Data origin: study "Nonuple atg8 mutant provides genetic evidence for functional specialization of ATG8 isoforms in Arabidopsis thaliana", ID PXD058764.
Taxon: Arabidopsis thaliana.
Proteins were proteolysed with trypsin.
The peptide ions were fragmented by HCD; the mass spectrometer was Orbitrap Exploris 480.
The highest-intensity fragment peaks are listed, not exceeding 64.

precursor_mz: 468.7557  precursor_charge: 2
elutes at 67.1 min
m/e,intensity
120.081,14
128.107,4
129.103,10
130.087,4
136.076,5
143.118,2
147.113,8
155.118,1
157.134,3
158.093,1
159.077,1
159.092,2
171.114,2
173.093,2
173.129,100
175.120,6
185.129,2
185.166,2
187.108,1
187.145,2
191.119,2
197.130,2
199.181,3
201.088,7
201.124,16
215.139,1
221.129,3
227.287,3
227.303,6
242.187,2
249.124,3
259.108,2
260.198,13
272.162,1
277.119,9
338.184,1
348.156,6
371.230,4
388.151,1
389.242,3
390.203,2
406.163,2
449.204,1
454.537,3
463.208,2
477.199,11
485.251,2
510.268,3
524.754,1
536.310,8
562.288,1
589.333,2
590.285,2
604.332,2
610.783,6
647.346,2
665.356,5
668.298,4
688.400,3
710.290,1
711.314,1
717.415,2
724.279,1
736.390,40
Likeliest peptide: SIAEFELK
Confidence in the match: high
PTMs: none
Molecular formula: C43H69N9O14
Monoisotopic mass: 935.4964 Da
Error: +0.5 ppm
Bond coverage: 6 of 7
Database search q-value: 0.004
Neutral mass: 935.497 Da
Specificity: one end was not made by the enzyme
Interpreted peaks: 120.081 is immonium F | 129.103 is y1-H2O | 130.087 is y1-NH3 | 147.113 is y1 | 157.134 is int. IA-CO | 173.093 is int. AE-CO | 173.129 is a2 | 185.129 is int. IA | 201.088 is int. AE | 201.124 is b2 | 242.187 is y2-H2O | 249.124 is int. EF-CO | 259.108 is int. EF-H2O | 260.198 is y2 | 272.162 is b3 | 277.119 is int. EF | 348.156 is int. AEF | 371.230 is y3-H2O | 388.151 is int. EFE-H2O | 389.242 is y3 | 390.203 is int. FEL | 406.163 is int. EFE | 477.199 is int. AEFE | 536.310 is y4 | 647.346 is y5-H2O | 665.356 is y5 | 736.390 is y6